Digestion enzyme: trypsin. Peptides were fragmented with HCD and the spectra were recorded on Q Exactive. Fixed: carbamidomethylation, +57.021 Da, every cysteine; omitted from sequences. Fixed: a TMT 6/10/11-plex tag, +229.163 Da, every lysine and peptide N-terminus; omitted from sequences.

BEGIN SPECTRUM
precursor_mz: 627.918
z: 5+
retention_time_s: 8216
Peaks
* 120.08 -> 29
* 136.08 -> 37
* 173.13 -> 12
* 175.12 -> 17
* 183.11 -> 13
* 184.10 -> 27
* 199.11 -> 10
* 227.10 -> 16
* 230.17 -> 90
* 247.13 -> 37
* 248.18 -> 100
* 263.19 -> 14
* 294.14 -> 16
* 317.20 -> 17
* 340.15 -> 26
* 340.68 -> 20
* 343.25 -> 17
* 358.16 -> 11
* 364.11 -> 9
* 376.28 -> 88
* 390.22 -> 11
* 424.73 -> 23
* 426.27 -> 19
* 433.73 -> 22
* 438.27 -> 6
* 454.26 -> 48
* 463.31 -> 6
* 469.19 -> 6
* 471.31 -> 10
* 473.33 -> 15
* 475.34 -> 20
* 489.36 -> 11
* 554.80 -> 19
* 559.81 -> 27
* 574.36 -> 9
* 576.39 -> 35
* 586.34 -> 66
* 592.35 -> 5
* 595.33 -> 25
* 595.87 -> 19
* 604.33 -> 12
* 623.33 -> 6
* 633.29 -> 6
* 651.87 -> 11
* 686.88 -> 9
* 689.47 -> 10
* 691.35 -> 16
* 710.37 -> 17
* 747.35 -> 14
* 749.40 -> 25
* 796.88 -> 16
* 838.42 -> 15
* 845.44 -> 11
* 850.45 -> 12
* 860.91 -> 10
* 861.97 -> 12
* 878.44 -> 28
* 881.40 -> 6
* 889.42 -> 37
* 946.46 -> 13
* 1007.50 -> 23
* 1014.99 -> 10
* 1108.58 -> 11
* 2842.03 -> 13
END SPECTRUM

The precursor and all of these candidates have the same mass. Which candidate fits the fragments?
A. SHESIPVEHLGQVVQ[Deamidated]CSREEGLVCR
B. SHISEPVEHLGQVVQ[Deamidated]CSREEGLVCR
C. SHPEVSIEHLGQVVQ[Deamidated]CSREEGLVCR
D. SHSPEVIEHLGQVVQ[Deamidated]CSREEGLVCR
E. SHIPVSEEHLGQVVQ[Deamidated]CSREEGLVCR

Selected: C, SHPEVSIEHLGQVVQ[Deamidated]CSREEGLVCR.

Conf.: strong, 95%
Explained peaks: 175.12 (y1); 230.17 (tag ion); 317.20 (b1); 340.68 (b4++); 390.22 (b5++); 424.73 (b6-H2O++); 426.27 (a2); 433.73 (b6++); 454.26 (b2); 554.80 (b8++); 604.33 (y5); 623.33 (b9++); 633.29 (y10++); 747.35 (y12++); 796.88 (y13++); 860.91 (y14++); 889.42 (y15++); 1007.50 (b16-NH3++); 1108.58 (b8)